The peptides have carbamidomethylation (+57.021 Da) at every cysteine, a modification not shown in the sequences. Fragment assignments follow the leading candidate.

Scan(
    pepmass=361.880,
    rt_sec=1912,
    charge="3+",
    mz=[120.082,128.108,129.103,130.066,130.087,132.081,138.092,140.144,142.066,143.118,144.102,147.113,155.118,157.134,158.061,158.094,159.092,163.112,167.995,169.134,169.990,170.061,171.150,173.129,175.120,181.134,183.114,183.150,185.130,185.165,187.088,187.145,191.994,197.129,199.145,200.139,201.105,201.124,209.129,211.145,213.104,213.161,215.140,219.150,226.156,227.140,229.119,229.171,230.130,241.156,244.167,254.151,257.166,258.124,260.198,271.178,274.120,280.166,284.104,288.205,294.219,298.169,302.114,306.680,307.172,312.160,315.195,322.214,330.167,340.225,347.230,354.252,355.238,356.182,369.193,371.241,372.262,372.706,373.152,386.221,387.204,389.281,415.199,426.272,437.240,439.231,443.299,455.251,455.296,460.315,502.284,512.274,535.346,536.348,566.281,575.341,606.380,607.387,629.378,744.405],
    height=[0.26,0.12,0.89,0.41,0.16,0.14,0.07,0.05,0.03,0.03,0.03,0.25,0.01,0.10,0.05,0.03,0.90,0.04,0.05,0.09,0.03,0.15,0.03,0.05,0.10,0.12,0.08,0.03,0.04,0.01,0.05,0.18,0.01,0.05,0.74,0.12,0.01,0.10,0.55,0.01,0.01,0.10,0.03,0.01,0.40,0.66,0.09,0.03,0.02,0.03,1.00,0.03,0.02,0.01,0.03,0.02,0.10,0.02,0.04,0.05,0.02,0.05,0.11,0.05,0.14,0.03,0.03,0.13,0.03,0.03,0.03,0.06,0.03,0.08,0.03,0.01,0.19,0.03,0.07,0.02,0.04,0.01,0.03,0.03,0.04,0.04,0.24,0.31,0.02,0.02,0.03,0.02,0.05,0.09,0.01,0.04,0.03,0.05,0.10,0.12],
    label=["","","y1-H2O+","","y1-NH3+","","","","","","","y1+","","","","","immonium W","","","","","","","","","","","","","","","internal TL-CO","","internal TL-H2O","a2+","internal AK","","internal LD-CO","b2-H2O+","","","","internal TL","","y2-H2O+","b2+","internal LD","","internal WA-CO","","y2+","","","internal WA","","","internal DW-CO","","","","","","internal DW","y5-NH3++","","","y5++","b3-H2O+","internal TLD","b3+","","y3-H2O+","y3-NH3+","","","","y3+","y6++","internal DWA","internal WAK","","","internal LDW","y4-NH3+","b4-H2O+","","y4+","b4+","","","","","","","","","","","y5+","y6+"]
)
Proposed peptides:
#1 [Delta:H(2)C(2)]-VTLDWAKPK | 80%
Precursor neutral mass: 1082.618 Da

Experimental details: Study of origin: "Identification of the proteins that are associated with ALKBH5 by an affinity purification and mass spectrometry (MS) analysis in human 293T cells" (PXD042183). The sample was prepared from Homo sapiens. Sample details: strain: HEK293T; material: nuclear extract; genotype: overexpression of HA-tagged ALKBH5; treatment: anti-HA affinity purification (bait HA-ALKBH5); medium: DMEM with 10% fetal bovine serum; extract: anti-HA immunoprecipitate, in-gel. Proteins were cut into peptides with trypsin. Instrument used: Q Exactive. Fragmentation used: HCD.